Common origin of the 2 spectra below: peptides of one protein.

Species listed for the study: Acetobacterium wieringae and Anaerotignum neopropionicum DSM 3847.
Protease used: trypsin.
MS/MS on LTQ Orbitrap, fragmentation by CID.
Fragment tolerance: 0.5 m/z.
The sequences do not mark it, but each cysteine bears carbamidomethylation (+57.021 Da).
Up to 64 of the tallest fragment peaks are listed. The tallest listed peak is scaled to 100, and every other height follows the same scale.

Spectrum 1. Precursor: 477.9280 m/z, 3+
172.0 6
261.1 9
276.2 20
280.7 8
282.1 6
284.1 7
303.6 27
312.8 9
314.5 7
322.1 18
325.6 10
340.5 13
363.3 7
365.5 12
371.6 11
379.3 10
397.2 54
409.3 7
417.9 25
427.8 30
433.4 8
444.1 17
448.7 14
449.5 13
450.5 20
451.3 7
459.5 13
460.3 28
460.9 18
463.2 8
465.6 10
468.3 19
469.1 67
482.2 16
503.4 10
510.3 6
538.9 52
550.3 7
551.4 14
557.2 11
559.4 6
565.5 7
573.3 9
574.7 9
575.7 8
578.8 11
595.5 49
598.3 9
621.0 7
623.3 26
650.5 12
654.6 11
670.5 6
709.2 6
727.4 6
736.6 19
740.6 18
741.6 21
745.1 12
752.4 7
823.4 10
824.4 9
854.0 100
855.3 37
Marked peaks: 469.1 [b4] | 397.2 [y10+++] | 538.9 [y9++] | 595.5 [y10++] | 417.9 [y7++] | 276.2 [y2] | 322.1 [y8+++] | 482.2 [y8++] | 578.8 [b10++] | 598.3 [b5]
Leading candidate: EILLEDISKDTR [98%]

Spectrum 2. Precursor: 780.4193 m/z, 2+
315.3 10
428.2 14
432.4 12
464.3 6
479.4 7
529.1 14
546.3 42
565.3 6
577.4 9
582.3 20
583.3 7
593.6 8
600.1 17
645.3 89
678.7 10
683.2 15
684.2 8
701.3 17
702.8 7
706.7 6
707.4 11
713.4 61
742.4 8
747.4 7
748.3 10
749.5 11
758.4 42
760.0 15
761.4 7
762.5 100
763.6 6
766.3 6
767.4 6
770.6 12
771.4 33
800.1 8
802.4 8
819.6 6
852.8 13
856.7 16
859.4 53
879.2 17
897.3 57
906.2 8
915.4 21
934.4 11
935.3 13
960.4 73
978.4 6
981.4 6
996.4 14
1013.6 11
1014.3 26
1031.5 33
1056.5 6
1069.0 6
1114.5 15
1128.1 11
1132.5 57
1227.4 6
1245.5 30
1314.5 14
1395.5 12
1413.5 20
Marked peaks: 645.3 [y6] | 960.4 [y9] | 897.3 [b9-H2O] | 1132.5 [y11] | 859.4 [y8] | 546.3 [y5] | 758.4 [y7] | 1031.5 [y10] | 771.4 [p-H2O++] | 1245.5 [y12] | 1014.3 [b10] | 915.4 [b9] | 1413.5 [b14] | 582.3 [b6-H2O] | 701.3 [b7] | 600.1 [b6] | 683.2 [b7-H2O] | 1114.5 [y11-H2O] | 996.4 [b10-H2O] | 1314.5 [b13] | 529.1 [b5] | 428.2 [b4] | 1395.5 [b14-H2O] | 315.3 [b3] | 802.4 [b8] | 1227.4 [y12-H2O]
Leading candidate: NAELTATTIVNDAVK [99%]

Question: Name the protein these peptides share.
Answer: Ribonuclease Y (rny, A0A1F2PHB9, Acetobacterium wieringae).

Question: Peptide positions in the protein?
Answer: NAELTATTIVNDAVK (36-50), EILLEDISKDTR (151-162).

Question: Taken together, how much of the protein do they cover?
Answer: Covered residues: 27/514 (5%).